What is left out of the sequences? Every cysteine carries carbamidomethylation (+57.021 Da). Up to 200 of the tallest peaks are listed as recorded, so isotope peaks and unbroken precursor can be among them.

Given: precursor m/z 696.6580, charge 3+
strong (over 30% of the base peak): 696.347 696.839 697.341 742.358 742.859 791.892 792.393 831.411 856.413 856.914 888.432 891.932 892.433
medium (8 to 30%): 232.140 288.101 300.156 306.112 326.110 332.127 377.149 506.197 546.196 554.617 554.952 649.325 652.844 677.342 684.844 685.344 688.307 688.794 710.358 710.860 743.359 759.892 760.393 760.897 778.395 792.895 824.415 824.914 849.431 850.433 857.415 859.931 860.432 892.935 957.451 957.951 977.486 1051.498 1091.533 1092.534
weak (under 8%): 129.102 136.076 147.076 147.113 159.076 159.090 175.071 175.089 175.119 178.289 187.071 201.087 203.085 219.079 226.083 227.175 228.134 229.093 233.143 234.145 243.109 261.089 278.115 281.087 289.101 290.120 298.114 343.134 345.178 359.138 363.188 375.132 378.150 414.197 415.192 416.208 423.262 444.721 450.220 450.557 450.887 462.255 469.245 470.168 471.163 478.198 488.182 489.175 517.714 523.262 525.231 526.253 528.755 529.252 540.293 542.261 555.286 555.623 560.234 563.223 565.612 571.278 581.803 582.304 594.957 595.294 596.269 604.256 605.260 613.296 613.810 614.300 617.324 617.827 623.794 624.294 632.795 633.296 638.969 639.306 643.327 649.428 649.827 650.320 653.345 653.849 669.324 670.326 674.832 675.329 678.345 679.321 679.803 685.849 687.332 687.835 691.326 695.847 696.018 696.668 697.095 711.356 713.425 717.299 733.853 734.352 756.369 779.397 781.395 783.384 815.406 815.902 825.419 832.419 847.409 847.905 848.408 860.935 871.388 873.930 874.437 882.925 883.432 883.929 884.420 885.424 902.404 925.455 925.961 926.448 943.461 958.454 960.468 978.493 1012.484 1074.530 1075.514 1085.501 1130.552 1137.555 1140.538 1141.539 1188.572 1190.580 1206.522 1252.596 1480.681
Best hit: SSMAEVDAAM(ox)AARPHSIDGR
Certainty: very high, 99%
Other candidates: nothing close
Modifications: oxidation on M10
Elemental formula: C83H138N28O31S2
Precursor mass error: -0.1 ppm
Matched intensity: 56%
Backbone bonds with an ion: 12 of 19
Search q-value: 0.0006
Source protein: Heterogeneous nuclear ribonucleoproteins A2/B1 (HNRNPA2B1, P22626)
Position in protein: 70-89
Taxon: Homo sapiens
Observed mass: 2086.952 Da
Residues the ladder does not order: A11-R13, P14-D18
Fragment annotation: y1 (175.119); y2 (232.140); y7 (781.395); y10++ (540.293); y11++ (613.810); y12++ (649.325); y13++ (684.844); y14++ (742.358); y15++ (791.892); y16++ (856.413); y17++ (891.932); y17+++ (594.957); y18++ (957.451); b2 (175.071); b3 (306.112); b4 (377.149); b5 (506.197); b6 (605.260); y12-CH4SO++ (617.324); y13-CH4SO++ (652.844); y14-CH4SO++ (710.358); y15-CH4SO++ (759.892); y15-NH3++ (783.384); y16-CH4SO++ (824.415); y16-H2O++ (847.409); y17-CH4SO++ (859.931); y17-H2O++ (882.925); y18-CH4SO++ (925.455); b3-H2O (288.101); b4-H2O (359.138); b5-H2O (488.182); a2 (147.076); a3 (278.115); a5 (478.198); prec-CH4SO+++ (675.329); internal-DA-CO (159.076); internal-MA-CO (175.089); internal-DA (187.071); internal-AE (201.087); internal-MA (203.085); internal-SM (219.079); internal-AEV (300.156); internal-MAE (332.127); internal-ARPH (462.255); y2 iso1 (233.143); b4 iso1 (378.150); y17+++ iso1 (595.294); y12-CH4SO++ iso1 (617.827); y12++ iso1 (649.827); y13-CH4SO++ iso1 (653.345); y13-CH4SO++ iso2 (653.849); y13++ iso1 (685.344); y13++ iso2 (685.849); y14-CH4SO++ iso1 (710.860); y14-CH4SO++ iso2 (711.356); y14++ iso1 (742.859); y14++ iso2 (743.359); y15-CH4SO++ iso1 (760.393); y15-CH4SO++ iso2 (760.897); y15++ iso1 (792.393); y15++ iso2 (792.895); y16-CH4SO++ iso1 (824.914); y16-CH4SO++ iso2 (825.419); y16-H2O++ iso1 (847.905); y16-H2O++ iso2 (848.408); y16++ iso1 (856.914); y16++ iso2 (857.415); y17-CH4SO++ iso1 (860.432); y17-CH4SO++ iso2 (860.935); y17-H2O++ iso1 (883.432); y17-H2O++ iso2 (883.929); y17++ iso1 (892.433); y17++ iso2 (892.935); y18-CH4SO++ iso1 (925.961); y18++ iso1 (957.951); y18++ iso2 (958.454)

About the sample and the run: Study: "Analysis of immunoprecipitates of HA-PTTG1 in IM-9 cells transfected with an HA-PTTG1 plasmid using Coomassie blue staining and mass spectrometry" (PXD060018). Sample species: Homo sapiens. The sample: strain: IM-9; material: cells; genotype: overexpression of HA-PTTG1; treatment: anti-HA immunoprecipitation (bait HA-PTTG1); extract: anti-HA agarose immunoprecipitate, SDS-PAGE gel bands. The peptides come from proteins digested with trypsin. Mass spectrometer LTQ Orbitrap, fragmentation HCD.